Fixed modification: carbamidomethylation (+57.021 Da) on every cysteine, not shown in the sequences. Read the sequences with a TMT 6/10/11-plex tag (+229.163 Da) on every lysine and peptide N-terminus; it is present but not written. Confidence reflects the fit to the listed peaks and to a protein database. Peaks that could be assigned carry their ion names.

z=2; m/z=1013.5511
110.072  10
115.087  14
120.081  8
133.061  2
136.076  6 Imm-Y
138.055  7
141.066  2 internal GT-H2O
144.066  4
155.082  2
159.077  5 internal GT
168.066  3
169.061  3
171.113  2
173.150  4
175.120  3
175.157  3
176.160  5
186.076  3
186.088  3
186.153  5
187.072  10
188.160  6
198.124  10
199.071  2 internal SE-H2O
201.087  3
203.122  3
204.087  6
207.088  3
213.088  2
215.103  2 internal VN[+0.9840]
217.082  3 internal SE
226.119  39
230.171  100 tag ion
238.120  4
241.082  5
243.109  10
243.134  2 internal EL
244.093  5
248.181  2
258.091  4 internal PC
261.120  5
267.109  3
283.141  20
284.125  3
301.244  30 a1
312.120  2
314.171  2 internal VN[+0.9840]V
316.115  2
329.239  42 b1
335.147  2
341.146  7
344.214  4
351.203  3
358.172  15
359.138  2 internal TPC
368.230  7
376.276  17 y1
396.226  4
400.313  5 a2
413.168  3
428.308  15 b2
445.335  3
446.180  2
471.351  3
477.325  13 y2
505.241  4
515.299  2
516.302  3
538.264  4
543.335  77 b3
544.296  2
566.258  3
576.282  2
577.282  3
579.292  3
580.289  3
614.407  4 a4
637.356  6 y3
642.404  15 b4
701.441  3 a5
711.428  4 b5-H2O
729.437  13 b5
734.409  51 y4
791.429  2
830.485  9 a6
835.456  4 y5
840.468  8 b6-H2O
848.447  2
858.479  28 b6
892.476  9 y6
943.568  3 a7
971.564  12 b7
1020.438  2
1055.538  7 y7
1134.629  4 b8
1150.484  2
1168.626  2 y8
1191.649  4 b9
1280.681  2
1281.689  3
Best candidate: VVN[+0.9840]VSELYGTPCTK, 0.99
Chemical formula: C84[13C]8H150N18[15N]2O28S
Calculated mass: 2025.0858 Da
Error: +0.9 ppm
Backbone bonds with an ion: 13 of 13
Protein match: Ectonucleoside triphosphate diphosphohydrolase 1 (Entpd1, P55772)
Location: 289-302
Measured neutral mass: 2025.088 Da

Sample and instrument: Biological source: Mus musculus. Experimental condition: strain: C57BL/6J; material: pancreatic islets.